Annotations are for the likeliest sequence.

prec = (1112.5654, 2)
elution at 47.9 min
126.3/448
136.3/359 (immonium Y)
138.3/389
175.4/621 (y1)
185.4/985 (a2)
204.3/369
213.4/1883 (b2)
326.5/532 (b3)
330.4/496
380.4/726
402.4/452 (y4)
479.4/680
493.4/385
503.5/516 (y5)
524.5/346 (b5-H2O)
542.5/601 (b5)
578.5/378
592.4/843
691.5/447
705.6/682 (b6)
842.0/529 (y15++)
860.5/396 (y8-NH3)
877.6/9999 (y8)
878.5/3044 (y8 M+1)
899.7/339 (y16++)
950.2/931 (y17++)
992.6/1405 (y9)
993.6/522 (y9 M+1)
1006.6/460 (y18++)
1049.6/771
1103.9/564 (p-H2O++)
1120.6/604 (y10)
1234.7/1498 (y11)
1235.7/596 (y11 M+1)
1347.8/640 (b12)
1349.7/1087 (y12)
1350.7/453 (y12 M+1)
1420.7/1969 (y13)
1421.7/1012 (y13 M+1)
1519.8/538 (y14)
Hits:
1. VLITDYVADNKDPNYTGAVR [firm, 99%]
Modified residues: none
Theoretical neutral mass: 2223.1172 Da
Matched intensity: 85%
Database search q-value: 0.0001
Neutral mass: 2223.116 Da
Residues whose order the peaks leave open: V1-L2, P13-Y15, G17-V19

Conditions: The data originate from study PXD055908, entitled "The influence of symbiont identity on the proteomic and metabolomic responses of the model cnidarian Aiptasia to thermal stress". Derived from Exaiptasia diaphana. Experimental condition: material: host tissue fraction (symbionts removed). Peptides were generated by digestion with trypsin. Fragment spectra were generated by HCD and measured on Orbitrap Fusion Lumos. Expect fragment mass errors of up to 0.5 m/z.